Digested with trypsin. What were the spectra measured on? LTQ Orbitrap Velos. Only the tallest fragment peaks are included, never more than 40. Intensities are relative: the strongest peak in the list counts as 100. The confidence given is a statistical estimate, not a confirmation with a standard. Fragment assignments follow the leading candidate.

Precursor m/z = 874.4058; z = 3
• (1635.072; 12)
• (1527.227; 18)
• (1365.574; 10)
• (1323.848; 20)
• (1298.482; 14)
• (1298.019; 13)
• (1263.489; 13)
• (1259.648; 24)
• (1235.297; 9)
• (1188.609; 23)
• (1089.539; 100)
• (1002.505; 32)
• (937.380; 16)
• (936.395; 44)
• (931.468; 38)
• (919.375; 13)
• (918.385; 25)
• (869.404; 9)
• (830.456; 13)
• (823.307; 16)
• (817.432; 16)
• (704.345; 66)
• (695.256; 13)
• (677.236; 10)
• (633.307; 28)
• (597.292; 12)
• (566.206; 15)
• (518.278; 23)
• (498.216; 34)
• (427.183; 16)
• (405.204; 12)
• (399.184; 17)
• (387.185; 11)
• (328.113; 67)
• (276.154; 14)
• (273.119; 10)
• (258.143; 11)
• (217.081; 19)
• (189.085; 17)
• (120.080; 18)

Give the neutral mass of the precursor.
2620.196 Da, obtained as 3 × (m/z − 1.00728).

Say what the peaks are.
276.154 is y2 +EK, 518.278 is y4 +IE, 633.307 is y5 +D, 704.345 is y6 +A, 817.432 is y7 +I, 931.468 is y8 +N, 1002.505 is y9 +A, 1089.539 is y10 +S, 1188.609 is y11 +V, 1259.648 is y12 +A, 217.081 is b2 +SE, 566.206 is b5 +SDF, 695.256 is b6 +E, 823.307 is b7 +Q, 936.395 is b8 +L, 1263.489 is b11 +PDD, 258.143 is y2-H2O, 387.185 is y3-H2O, 677.236 is b6-H2O, 918.385 is b8-H2O, 919.375 is b8-NH3, 189.085 is a2, 273.119 is internal SAN, 328.113 is internal PDD, 427.183 is internal PDDV, 498.216 is internal PDDVA, 120.080 is immonium F

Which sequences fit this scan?
- SESDFEQLPDDVAVSANIADIEEK: confident, 99%

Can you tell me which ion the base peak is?
m/z 1089.539 is labelled y10, which refers to the last 10 residues (SANIADIEEK), charge 1+.

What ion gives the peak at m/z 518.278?
Assignment for m/z 518.278: y4, i.e. the last 4 residues (IEEK), charge 1+.